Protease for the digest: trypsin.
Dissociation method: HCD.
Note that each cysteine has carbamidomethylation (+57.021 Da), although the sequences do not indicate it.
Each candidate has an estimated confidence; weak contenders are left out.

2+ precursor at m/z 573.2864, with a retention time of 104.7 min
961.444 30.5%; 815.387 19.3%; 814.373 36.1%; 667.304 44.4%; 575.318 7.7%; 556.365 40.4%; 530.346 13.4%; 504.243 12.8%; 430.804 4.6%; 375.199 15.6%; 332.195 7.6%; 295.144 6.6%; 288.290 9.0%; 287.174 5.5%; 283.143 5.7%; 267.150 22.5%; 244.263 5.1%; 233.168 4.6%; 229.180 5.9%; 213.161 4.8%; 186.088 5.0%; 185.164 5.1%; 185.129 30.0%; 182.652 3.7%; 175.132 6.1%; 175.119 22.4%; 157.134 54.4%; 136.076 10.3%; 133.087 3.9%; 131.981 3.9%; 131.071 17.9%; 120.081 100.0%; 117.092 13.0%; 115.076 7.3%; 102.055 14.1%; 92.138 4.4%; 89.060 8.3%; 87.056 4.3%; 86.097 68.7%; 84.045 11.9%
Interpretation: ALFFYEAER 99%
Modified residues: none; Formula: C55H76N12O15; Theoretical neutral mass: 1144.5553 Da; Error: +2.6 ppm; Share of listed intensity explained: 70%; Bond coverage: 6 of 8; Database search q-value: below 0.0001; Precursor neutral mass: 1144.558 Da; Residues the ladder does not order: A1-L2, A7-E8
Ion assignments:
120.081: immonium F
86.097: immonium L/I
157.134: a2
667.304: y5
814.373: y6
961.444: y7
185.129: b2
267.150: int. FF-CO
175.119: y1
375.199: y3
102.055: immonium E
504.243: y4
84.045: immonium E-H2O
136.076: immonium Y
332.195: b3
295.144: int. FF